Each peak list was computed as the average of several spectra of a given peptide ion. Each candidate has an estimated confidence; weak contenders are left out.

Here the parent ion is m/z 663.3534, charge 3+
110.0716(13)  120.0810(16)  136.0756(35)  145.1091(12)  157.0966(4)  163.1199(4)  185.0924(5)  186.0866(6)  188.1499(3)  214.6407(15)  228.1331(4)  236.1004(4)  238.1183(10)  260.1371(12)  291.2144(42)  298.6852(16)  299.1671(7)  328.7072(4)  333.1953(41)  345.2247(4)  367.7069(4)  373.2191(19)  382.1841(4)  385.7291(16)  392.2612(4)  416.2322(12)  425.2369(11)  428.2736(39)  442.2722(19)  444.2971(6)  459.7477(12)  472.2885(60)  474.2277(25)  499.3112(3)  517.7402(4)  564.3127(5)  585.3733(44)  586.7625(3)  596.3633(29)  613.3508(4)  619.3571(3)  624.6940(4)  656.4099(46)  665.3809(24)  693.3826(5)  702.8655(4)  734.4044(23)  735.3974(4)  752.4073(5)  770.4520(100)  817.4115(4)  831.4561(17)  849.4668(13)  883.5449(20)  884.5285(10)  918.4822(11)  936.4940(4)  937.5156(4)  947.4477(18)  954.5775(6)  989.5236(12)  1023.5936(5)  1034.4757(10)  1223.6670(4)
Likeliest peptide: [iTRAQ4plex]-DLVLANLASPSS[Phospho]PAHK[iTRAQ4plex]
Match probability: 99%
Modified residues: an iTRAQ 4-plex tag on the N-terminus, phosphorylation on S12 and an iTRAQ 4-plex tag on K16 | Formula: C79[13C]6H143N22[15N]2O28P | Monoisotopic mass: 1987.0383 Da | Bond coverage: 14 of 15 | Protein: Telomeric repeat-binding factor 2 (Terf2, O35144) | Position in protein: 356-371 | Order taken from the database: P10-S11
Interpreted peaks:
291.21 → y1
428.27 → y2
214.64 → y2++
499.31 → y3
596.36 → y4
298.69 → y4++
382.18 → y5++
947.45 → y7
474.23 → y7++
1034.48 → y8
517.74 → y8++
260.14 → b1
373.22 → b2
472.29 → b3
585.37 → b4
656.41 → b5
770.45 → b6
883.54 → b7
954.58 → b8
665.38 → y5-H3PO4
333.20 → y5-H3PO4++
849.47 → y7-H3PO4
425.24 → y7-H3PO4++
936.49 → y8-H3PO4
1023.59 → b9-H2O
345.22 → a2
444.30 → a3
157.10 → internal-SP-CO
185.09 → internal-SP
186.09 → internal-AN
228.13 → internal-NL
299.17 → internal-LAN
110.07 → immonium H
145.11 → whole tag

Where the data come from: organism=Mus musculus. Note that fragmentation was by HCD.